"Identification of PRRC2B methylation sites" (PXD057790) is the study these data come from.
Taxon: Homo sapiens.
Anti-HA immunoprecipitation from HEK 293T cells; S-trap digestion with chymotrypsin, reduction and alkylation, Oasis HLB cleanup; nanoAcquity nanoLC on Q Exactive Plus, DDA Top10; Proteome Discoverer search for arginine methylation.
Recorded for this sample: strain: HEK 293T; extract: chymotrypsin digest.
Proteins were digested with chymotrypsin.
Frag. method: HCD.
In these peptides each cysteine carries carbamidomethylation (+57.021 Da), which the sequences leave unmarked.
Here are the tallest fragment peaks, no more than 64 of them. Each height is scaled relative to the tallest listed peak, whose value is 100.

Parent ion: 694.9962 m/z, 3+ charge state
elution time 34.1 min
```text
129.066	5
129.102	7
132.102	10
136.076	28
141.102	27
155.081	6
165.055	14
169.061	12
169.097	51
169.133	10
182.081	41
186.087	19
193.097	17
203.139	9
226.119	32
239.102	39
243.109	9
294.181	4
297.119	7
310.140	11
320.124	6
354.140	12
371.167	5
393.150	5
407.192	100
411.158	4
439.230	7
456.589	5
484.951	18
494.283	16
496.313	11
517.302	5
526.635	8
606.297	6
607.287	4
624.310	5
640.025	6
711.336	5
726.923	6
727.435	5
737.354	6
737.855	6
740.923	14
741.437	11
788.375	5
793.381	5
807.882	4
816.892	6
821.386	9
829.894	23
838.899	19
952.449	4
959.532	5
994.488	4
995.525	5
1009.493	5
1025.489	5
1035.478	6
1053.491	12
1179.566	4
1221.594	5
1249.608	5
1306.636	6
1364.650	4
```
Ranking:
1. GQGGAGPVGGQGPRGMGPGTPAGY - 90%
Molecular formula: C87H135N29O29S
Calculated monoisotopic mass: 2081.9701 Da
Matched intensity: 62%
Cleavages seen: 11 of 23
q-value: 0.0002
From protein: Splicing factor, proline- and glutamine-rich (SFPQ, P23246)
Protein positions: 668-691
Taxon: Homo sapiens
Fragment ions: y1 at 182.081, y2 at 239.102, y3 at 310.140, y4 at 407.192, b2 at 186.087, b3 at 243.109, b5 at 371.167, b8 at 624.310, b16 at 1364.650, b17^2 at 711.336, b19^2 at 788.375, b20^2 at 838.899, b2-NH3 at 169.061, b5-NH3 at 354.140, b6-NH3 at 411.158, b8-H2O at 606.297, b8-NH3 at 607.287, b20-H2O^2 at 829.894, int GA at 129.066, int PA-CO at 141.102, int GP at 155.081, int PA at 169.097, int AGP at 226.119, int PVGGQ at 439.230, Y immonium at 136.076